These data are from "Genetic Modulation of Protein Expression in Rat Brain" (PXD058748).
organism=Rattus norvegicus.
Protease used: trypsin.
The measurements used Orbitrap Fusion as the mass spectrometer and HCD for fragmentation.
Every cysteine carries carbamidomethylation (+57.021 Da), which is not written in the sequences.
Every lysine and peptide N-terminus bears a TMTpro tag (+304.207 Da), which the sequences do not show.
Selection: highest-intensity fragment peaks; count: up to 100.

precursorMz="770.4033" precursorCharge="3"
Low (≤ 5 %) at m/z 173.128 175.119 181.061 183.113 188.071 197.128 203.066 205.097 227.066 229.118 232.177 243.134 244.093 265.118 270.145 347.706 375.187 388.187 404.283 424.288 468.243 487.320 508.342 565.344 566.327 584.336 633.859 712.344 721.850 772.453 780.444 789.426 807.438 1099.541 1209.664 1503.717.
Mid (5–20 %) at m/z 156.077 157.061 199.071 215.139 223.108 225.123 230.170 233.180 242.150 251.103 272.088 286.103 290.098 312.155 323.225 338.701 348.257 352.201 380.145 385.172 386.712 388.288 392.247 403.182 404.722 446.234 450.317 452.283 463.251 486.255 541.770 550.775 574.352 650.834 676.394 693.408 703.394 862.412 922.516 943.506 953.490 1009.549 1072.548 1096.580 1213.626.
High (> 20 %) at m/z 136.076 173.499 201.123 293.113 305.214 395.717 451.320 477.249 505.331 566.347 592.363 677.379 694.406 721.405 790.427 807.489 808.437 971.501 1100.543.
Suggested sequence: SLSESYELSSDLQDK
Confidence: 99%
Formula: C87[13C]14H163N19[15N]4O37
Matched intensity: 74%
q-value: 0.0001
Species: Rattus norvegicus
Identified fragments: 136.076 immonium Y, 566.347 y2, 808.437 b5, 451.320 y1, 1100.543 b7, 790.427 b5-H2O, 694.406 y3, 721.405 b4, 505.331 b2, 971.501 b6, 293.113 internal YE, 677.379 y3-NH3, 305.214 intact tag, 201.123 internal LS, 807.489 y4, 592.363 b3, 392.247 b1, 1009.549 y6, 953.490 b6-H2O, 290.098 internal SSD, 223.108 internal SY-CO, 338.701 y3-H2O(2+), 1096.580 y7, 272.088 internal SSD-H2O, 922.516 y5, 943.506 a6, 1213.626 b8, 251.103 internal SY, 403.182 internal LSSD, 380.145 internal ESY, 1072.548 a7, 693.408 a4, 215.139 internal EL-CO, 242.150 internal LQ, 574.352 b3-H2O, 703.394 b4-H2O, 225.123 internal EL-H2O, 676.394 y3-H2O, 780.444 a5, 265.118 internal YE-CO, 1209.664 y8, 487.320 b2-H2O, 183.113 internal LS-H2O, 244.093 internal QD, 173.128 internal LS-CO, 203.066 internal SD, 229.118 internal DL, 347.706 y3(2+), 243.134 internal EL